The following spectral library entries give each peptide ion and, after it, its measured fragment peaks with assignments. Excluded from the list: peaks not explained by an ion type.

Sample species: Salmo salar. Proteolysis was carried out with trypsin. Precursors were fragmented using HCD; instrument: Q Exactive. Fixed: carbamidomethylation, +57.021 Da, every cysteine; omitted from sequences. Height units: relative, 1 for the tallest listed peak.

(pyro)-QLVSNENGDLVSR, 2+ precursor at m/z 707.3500
* [158.091,0.102] <y1-NH3>
* [175.118,0.539] <y1>
* [197.127,0.214] <a2>
* [262.150,1.000] <y2>
* [296.196,0.318] <a3>
* [324.190,0.331] <b3>
* [331.123,0.161] <SNE internal>
* [361.218,0.420] <y3>
* [393.211,0.093] <b4-H2O>
* [411.222,0.116] <b4>
* [474.303,0.431] <y4>
* [589.327,0.137] <y5>
* [646.350,0.470] <y6>
* [654.310,0.182] <b6>
* [743.361,0.153] <y7-NH3>
* [760.391,0.652] <y7>
* [889.435,0.394] <y8>
* [986.443,0.124] <y9-NH3>
* [1003.467,0.267] <y9>
* [1073.476,0.167] <y10-NH3>
* [1090.507,0.292] <y10>
P(correct): 99%

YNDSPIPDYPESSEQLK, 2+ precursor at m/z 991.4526
* [129.102,0.065] <y1-H2O>
* [130.086,0.050] <y1-NH3>
* [136.076,1.000] <Y immonium>
* [147.113,0.072] <y1>
* [157.097,0.051] <SP-CO internal>
* [167.082,0.056] <SP-H2O internal>
* [183.149,0.545] <PI-CO internal>
* [185.092,0.115] <SP internal>
* [203.066,0.087] <DS internal>
* [211.144,0.191] <PI internal>
* [213.086,0.189] <PD internal>
* [227.103,0.065] <PE internal>
* [230.077,0.104] <ND internal>
* [233.127,0.046] <YP-CO internal>
* [260.198,0.051] <y2>
* [261.086,0.087] <b2-NH3>
* [261.124,0.046] <YP internal>
* [278.113,0.404] <b2>
* [282.107,0.116] <DSP-H2O internal>
* [298.176,0.075] <SPI internal>
* [299.098,0.092] <NDS-H2O internal>
* [300.118,0.079] <DSP internal>
* [317.109,0.160] <NDS internal>
* [376.112,0.059] <b3-NH3>
* [388.255,0.053] <y3>
* [393.141,0.273] <b3>
* [413.203,0.049] <DSPI internal>
* [462.159,0.122] <b4-H2O>
* [463.146,0.153] <b4-NH3>
* [480.171,0.280] <b4>
* [517.298,0.045] <y4>
* [559.217,0.097] <b5-H2O>
* [577.223,0.202] <b5>
* [604.328,0.085] <y5>
* [646.801,0.128] <y11^2>
* [647.306,0.154] <y11^2 13C>
* [662.315,0.079] <a6>
* [673.288,0.062] <b6-NH3>
* [690.307,0.128] <b6>
* [691.368,0.119] <y6>
* [917.457,0.483] <y8>
* [1080.519,0.196] <y9>
* [1292.599,0.749] <y11>
P(correct): 99%

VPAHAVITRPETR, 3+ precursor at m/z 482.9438
* [110.072,0.507] <H immonium>
* [141.102,0.180] <PA-CO internal>
* [169.097,0.127] <PA internal>
* [169.133,0.178] <a2>
* [175.120,0.204] <y1>
* [181.108,0.101] <AH-CO internal>
* [197.128,0.207] <b2>
* [209.103,0.343] <AH internal>
* [250.154,0.066] <b3-H2O>
* [276.167,0.602] <y2>
* [280.138,0.046] <AHA internal>
* [306.156,0.102] <PAH internal>
* [393.892,1.000] <y10^3>
* [417.571,0.212] <y11^3>
* [436.752,0.126] <y7^2>
* [449.921,0.943] <y12^3>
* [486.285,0.299] <y8^2>
* [502.261,0.102] <y4>
* [521.804,0.853] <b10^2>
* [590.333,0.628] <y10^2>
* [616.850,0.055] <y11-H2O^2>
* [625.851,0.667] <y11^2>
* [674.380,0.220] <y12^2>
* [855.468,0.075] <y7-NH3>
P(correct): 99%

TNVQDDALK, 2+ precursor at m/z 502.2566
* [101.072,0.076] <Q immonium>
* [129.103,0.383] <y1-H2O>
* [130.086,0.273] <y1-NH3>
* [147.113,0.401] <y1>
* [188.103,0.077] <a2>
* [198.087,0.090] <b2-H2O>
* [199.071,0.123] <b2-NH3>
* [216.098,1.000] <b2>
* [228.134,0.090] <VQ internal>
* [231.062,0.040] <DD internal>
* [260.196,0.152] <y2>
* [298.139,0.067] <b3-NH3>
* [302.098,0.213] <DDA internal>
* [315.166,0.111] <b3>
* [331.234,0.166] <y3>
* [430.155,0.095] <QDDA internal>
* [446.262,0.186] <y4>
* [561.288,0.356] <y5>
* [671.339,0.068] <y6-H2O>
* [672.322,0.289] <y6-NH3>
* [689.347,0.355] <y6>
* [788.419,0.390] <y7>
P(correct): 99%

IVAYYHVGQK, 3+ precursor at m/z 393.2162
* [101.071,0.034] <Q immonium>
* [110.072,0.216] <H immonium>
* [129.102,0.423] <y1-H2O>
* [130.086,0.204] <y1-NH3>
* [136.076,1.000] <Y immonium>
* [143.118,0.162] <VA-CO internal>
* [147.113,0.297] <y1>
* [171.113,0.097] <VA internal>
* [185.165,0.615] <a2>
* [207.113,0.475] <AY-CO internal>
* [209.139,0.047] <HV-CO internal>
* [213.159,0.092] <b2>
* [235.107,0.116] <AY internal>
* [237.135,0.060] <HV internal>
* [258.144,0.040] <y2-NH3>
* [284.664,0.136] <y5^2>
* [301.131,0.156] <YH internal>
* [332.193,0.212] <y3>
* [365.187,0.053] <b6-H2O^2>
* [366.197,0.097] <y6^2>
* [400.198,0.066] <YHV internal>
* [422.215,0.033] <HVGQ internal>
* [431.261,0.216] <y4>
* [447.726,0.087] <y7^2>
* [464.193,0.078] <YYH internal>
* [483.244,0.100] <y8^2>
* [535.230,0.057] <AYYH internal>
* [568.321,0.182] <y5>
* [731.384,0.198] <y6>
* [894.440,0.096] <y7>
P(correct): 99%